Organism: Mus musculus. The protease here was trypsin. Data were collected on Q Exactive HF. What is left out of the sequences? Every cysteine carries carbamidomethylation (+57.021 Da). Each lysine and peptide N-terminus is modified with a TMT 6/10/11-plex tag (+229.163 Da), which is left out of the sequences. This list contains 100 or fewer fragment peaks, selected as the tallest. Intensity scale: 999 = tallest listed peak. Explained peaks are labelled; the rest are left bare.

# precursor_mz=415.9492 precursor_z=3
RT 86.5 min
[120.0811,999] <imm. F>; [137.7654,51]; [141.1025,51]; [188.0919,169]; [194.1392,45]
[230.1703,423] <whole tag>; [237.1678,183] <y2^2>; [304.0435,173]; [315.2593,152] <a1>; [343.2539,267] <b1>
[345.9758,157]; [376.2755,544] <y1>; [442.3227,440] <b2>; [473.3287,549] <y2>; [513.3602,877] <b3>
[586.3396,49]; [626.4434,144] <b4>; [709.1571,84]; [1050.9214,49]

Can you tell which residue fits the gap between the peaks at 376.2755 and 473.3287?
Gap 97.0532: proline (P), residue mass 97.0528.

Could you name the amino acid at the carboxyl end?
That is lysine (K).

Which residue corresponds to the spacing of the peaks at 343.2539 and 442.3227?
The distance between the peaks is 99.0688, which fits the residue mass of valine (V), 99.0684.

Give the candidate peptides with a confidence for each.
1. IVALFPK (0.99)

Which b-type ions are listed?
b1, b2, b3 and b4.

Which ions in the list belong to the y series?
y1 and y2.

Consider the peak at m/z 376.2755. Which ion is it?
At m/z 376.2755 the ion is y1, which denotes the last residue (K), charge 1+.

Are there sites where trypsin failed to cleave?
No, none.